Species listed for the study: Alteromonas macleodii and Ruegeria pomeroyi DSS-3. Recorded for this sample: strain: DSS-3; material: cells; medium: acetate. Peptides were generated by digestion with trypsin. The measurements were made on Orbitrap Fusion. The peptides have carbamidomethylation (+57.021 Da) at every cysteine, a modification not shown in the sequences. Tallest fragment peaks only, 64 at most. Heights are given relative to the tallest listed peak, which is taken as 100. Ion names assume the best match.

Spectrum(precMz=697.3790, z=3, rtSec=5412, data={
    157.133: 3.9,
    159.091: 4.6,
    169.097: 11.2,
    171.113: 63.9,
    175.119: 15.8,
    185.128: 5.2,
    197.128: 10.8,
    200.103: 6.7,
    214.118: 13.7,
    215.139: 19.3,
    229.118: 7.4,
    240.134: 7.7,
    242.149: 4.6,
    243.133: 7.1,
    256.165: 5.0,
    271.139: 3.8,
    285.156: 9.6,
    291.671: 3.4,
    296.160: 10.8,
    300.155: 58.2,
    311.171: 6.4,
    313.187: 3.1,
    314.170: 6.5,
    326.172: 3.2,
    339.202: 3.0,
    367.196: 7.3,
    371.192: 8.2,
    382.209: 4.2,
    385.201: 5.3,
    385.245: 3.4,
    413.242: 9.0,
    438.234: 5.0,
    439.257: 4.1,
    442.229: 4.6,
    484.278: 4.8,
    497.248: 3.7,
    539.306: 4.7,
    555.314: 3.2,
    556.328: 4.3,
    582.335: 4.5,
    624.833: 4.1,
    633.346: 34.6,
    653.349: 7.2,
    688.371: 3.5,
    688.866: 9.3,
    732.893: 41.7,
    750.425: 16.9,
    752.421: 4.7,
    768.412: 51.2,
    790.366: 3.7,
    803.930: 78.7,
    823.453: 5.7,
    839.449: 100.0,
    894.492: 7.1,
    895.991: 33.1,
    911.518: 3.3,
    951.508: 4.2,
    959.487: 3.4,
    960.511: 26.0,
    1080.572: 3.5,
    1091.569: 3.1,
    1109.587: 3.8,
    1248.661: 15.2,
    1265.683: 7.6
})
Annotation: int. IA-CO = 157.13 | imm(W) = 159.09 | int. PA = 169.10 | b2 = 171.11 | y1 = 175.12 | int. IA = 185.13 | int. AQ = 200.10 | int. VN = 214.12 | int. EI-CO = 215.14 | int. VE = 229.12 | int. AAV = 242.15 | int. EI = 243.13 | int. IAA = 256.17 | int. AAQ = 271.14 | int. AVN = 285.16 | int. EIA-H2O = 296.16 | b3 = 300.16 | int. VNP = 311.17 | int. EIA = 314.17 | int. AVNP = 382.21 | a4 = 385.25 | b4 = 413.24 | b5 = 484.28 | int. PAWAA = 497.25 | y4-NH3 = 539.31 | b6 = 555.31 | y4 = 556.33 | y11-NH3^2+ = 624.83 | y11^2+ = 633.35 | y5-NH3 = 653.35 | y12-NH3^2+ = 688.87 | y13^2+ = 732.89 | y6-NH3 = 752.42 | y14^2+ = 768.41 | y15^2+ = 803.93 | y7-NH3 = 823.45 | y16^2+ = 839.45 | y8-NH3 = 894.49 | y17^2+ = 895.99 | y8 = 911.52 | y18-H2O^2+ = 951.51 | y18^2+ = 960.51 | y9-NH3 = 1080.57 | y11-NH3 = 1248.66 | y11 = 1265.68
Peptide call: AVEIAAAAQPAWAAVNPQRR
Confidence in the match: 99%
Alternatives: none found
Backbone bonds with an ion: 10 of 19; From protein: methylmalonate-semialdehyde dehydrogenase (CoA acylating) (mmsA, Q5LRC6); Location: 46-65; Observed mass: 2089.115 Da; Order not fixed by the main ion series: A1-V2, A8-Q9, P10-W12, A13-N16, P17-R19